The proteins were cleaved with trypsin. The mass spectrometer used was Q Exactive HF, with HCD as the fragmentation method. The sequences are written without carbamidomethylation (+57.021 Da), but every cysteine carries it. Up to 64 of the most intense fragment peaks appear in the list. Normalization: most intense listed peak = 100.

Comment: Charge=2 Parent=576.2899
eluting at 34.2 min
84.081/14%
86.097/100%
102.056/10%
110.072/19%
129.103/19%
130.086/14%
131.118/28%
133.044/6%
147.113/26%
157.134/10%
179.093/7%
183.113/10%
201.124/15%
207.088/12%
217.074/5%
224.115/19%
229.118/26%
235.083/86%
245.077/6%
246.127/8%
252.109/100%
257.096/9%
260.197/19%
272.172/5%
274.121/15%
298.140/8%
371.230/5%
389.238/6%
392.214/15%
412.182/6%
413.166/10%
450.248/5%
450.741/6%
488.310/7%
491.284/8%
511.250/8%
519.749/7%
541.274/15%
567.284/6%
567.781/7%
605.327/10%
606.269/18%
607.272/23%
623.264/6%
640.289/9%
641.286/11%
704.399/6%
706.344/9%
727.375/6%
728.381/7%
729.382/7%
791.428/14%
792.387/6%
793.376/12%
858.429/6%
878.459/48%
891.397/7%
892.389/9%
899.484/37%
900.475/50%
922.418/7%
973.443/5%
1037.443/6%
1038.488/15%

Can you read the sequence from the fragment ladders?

Precursor: m/z 576.2899; charge: 2+; neutral mass: 1150.565 Da.

Starting from water plus a proton (19.018), the y series reads from the C-terminus:
y1 147.113: +128.095 = K
y(n) 392.214: +245.101 = a gap consistent with M + N
y(n) 491.284: +99.070 = V
y(n) 605.327: +114.043 = N
y(n) 704.399: +99.072 = V
y(n) 791.428: +87.029 = S
y(n) 878.459: +87.031 = S
y(n) 1038.488: +160.029 = C(+57.02)
Step from the last y ion to MH+: 113.08 = L/I

Sequence with mass gaps: LCSSVNV[245.101 Da]K. L is written for L/I.

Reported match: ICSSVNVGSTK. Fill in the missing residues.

- GST: calculated 245.101, observed 245.101
The whole peptide comes to 1150.565 Da, against 1150.565 measured.

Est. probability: 99%
Explained peaks: {"immonium K-NH3": 84.08, "immonium L/I": 86.10, "y(1)-H2O": 129.10, "y(1)-NH3": 130.09, "immonium C(cam)": 133.04, "y(1)": 147.11, "a(2)": 246.13, "b(2)": 274.12, "y(4)": 392.21, "y(5)": 491.28, "y(10)^2": 519.75, "p-H2O^2": 567.28, "p-NH3^2": 567.78, "y(6)": 605.33, "y(7)": 704.40, "y(8)": 791.43, "y(9)": 878.46, "y(10)": 1038.49}
Apparently also in the isolation window: NHPEANVEIK/2 at m/z 575.80, with b(2) 252.11, y(2) 260.20, y(3) 389.24, y(4) 488.31, b(8) 891.40, y(8) 899.48